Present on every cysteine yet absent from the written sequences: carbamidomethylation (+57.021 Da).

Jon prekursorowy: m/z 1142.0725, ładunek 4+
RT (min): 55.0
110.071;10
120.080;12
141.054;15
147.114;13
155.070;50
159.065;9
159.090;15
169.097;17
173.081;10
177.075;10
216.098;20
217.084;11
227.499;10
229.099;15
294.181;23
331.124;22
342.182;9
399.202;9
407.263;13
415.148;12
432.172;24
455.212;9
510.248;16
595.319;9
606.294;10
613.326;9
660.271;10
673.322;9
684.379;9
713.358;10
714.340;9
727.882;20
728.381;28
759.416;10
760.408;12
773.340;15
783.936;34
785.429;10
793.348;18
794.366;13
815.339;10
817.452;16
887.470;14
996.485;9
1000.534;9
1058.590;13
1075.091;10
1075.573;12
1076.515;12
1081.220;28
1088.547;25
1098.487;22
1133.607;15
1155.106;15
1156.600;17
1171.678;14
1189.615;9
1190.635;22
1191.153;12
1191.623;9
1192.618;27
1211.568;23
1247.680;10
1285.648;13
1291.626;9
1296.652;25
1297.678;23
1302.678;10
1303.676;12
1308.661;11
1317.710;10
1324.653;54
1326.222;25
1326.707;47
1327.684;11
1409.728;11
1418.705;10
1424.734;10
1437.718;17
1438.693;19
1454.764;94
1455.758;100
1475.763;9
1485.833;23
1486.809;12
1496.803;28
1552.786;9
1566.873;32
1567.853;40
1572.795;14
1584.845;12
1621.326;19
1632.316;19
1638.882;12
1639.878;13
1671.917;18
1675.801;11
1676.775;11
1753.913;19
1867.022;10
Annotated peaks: 147.11 is y1 +K, 294.18 is y2 +F, 407.26 is y3 +I, 1566.87 is y13, 783.94 is y13 2+, 1075.09 is y19 2+, 1156.60 is y20 2+ +Y, 1572.80 is y27 2+, 1621.33 is y28 2+ +P, 1081.22 is y28 3+, 1189.62 is y31 3+ +VLL, 1296.65 is y34 3+ +D[Cation:Na]PS, 169.10 is b2 +AP, 815.34 is b7, 1098.49 is b10 +PSV, 1211.57 is b11 +L, 1324.65 is b12 +L, 1424.73 is b38 3+, 399.20 is b4-H2O, 673.32 is PPSLDY internal, 110.07 is H immonium, 120.08 is F immonium, 159.09 is W immonium
Rank 1: APFTNFDPSVLLPPSLDYWAYSGSLTHPPLHESVTWIIFK with a sodium ion in place of a proton (+21.982 Da) (unlocalised) [low, 40%]
Measured neutral mass: 4564.261 Da

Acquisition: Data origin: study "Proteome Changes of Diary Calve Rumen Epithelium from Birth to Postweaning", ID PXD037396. Taxonomy: Bos taurus. Recorded for this sample: strain: Holstein; material: rumen epithelium. The digest was prepared with trypsin. Fragmentation by HCD; spectra measured on Q Exactive HF.